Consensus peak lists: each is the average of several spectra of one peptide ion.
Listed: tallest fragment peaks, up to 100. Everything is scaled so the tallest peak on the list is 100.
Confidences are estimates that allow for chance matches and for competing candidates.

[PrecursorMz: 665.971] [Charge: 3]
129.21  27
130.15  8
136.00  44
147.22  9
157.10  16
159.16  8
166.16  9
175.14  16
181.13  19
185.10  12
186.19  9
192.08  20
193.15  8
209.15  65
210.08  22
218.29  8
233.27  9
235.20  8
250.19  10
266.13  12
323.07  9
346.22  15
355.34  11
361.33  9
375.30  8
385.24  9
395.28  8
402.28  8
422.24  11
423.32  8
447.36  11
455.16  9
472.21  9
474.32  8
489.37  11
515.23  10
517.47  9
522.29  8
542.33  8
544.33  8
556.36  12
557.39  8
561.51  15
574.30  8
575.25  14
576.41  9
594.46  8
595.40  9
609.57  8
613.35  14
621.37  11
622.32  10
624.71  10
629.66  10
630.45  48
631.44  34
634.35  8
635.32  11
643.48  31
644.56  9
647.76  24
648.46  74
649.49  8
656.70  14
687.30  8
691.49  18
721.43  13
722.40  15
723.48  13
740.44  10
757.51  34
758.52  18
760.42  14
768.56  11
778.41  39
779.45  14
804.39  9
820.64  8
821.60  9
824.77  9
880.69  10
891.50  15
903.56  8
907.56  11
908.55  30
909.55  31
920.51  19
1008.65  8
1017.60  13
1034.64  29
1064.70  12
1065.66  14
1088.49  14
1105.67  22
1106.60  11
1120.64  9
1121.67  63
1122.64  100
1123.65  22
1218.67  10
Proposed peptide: SPSGC[Carbamidomethyl]AAFLANYNSNSHAK - 99%
Monoisotopic mass: 1994.8905 Da
Assignments:
| m/z | ion |
|---|---|
| 757.51 | y7 |
| 643.48 | y6 |
| 1034.64 | y9 |
| 129.21 | y1-H2O |
| 1105.67 | y10 |
| 920.51 | y8 |
| 758.52 | y7 iso1 |
| 891.50 | b9 |
| 613.35 | b7-H2O |
| 760.42 | b8-H2O |
| 556.36 | y5 |
| 489.37 | b5 |
| 355.34 | y3 |
| 1106.60 | y10 iso1 |
| 740.44 | y7-NH3 |
| 1218.67 | y11 |
| 147.22 | y1 |
| 821.60 | b16 2+ |
| 644.56 | y6 iso1 |
| 542.33 | b6-H2O |
| 903.56 | y8-NH3 |
| 218.29 | y2 |
| 544.33 | y10-H2O 2+ |

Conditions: Sample organism: Zea mays. Note that fragmentation was by HCD. MS2 resolution: low (0.5 m/z tolerance).